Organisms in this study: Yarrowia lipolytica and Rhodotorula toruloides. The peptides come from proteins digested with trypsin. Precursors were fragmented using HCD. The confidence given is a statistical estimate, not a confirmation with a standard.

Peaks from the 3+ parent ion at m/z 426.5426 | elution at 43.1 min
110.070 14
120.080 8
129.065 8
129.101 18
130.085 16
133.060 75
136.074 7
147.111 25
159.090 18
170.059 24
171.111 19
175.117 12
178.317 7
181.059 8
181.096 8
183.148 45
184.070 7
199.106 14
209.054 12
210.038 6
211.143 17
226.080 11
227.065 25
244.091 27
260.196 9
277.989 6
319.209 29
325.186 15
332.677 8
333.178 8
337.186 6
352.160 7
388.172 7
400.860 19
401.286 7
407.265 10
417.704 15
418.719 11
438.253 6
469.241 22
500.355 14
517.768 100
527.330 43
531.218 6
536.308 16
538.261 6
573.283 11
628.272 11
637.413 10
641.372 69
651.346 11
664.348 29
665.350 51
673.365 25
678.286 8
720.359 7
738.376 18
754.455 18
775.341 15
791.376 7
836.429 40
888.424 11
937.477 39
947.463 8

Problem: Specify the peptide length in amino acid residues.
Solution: Peptide length = 10 residues.

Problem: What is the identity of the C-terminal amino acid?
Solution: Lysine, written K.

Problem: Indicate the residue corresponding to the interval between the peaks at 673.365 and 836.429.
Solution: A residue mass of 163.063, that of tyrosine (Y), matches the observed gap of 163.064.

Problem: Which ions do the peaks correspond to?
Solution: 147.11 y1, 260.20 y2, 407.27 y3, 536.31 y4, 673.37 y5, 337.19 y5 2+, 836.43 y6, 418.72 y6 2+, 937.48 y7, 469.24 y7 2+, 517.77 y8 2+, 244.09 b2, 129.10 y1-H2O, 130.09 y1-NH3, 573.28 y9-NH3 2+, 226.08 b2-H2O, 227.07 b2-NH3, 531.22 internal TYHE, 628.27 internal PTYHE, 775.34 internal PTYHEF, 110.07 immonium H, 120.08 immonium F, 136.07 immonium Y

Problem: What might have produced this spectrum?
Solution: DQPTYHEFLK - secure

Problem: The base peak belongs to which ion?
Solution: m/z: 517.768 | Ion: y8 2+ | Description: the last 8 residues (PTYHEFLK), charge 2+

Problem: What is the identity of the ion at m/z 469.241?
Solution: The signal at m/z 469.241 is annotated y7 2+: the last 7 residues (TYHEFLK), charge 2+.

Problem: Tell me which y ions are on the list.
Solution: y1, y2, y3, y4, y5, y6, y7 and y8.

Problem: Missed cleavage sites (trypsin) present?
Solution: No.